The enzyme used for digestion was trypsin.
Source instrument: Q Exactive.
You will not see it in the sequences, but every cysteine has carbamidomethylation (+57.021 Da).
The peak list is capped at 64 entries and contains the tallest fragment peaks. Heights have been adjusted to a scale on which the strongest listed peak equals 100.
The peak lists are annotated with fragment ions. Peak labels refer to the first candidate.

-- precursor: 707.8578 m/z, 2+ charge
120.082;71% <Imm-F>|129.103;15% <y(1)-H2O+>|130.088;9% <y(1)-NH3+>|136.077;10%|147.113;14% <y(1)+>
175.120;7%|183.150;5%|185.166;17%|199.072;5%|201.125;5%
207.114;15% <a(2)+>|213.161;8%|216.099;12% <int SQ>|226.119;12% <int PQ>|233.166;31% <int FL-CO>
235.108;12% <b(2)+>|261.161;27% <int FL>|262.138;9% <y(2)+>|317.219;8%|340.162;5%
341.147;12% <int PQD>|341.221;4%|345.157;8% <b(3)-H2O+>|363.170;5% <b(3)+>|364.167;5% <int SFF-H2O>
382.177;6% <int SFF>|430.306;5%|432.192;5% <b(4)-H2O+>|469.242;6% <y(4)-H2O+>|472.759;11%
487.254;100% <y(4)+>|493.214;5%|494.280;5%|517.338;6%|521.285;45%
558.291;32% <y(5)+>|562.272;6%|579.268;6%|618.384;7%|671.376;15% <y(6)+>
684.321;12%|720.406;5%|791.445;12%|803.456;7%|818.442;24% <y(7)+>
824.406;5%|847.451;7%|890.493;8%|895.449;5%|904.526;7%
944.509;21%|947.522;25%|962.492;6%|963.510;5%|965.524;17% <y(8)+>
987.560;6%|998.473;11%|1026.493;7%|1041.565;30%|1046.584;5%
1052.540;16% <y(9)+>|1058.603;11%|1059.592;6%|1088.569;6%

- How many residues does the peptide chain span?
  It has 12 residues.

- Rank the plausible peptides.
  FSQSFFLAPQDK [99%]

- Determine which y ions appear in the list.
  y1, y2, y4, y5, y6, y7, y8 and y9.

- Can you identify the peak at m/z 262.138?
  The identity of the m/z 262.138 peak is y(2)+: the last 2 residues (DK), charge 1+.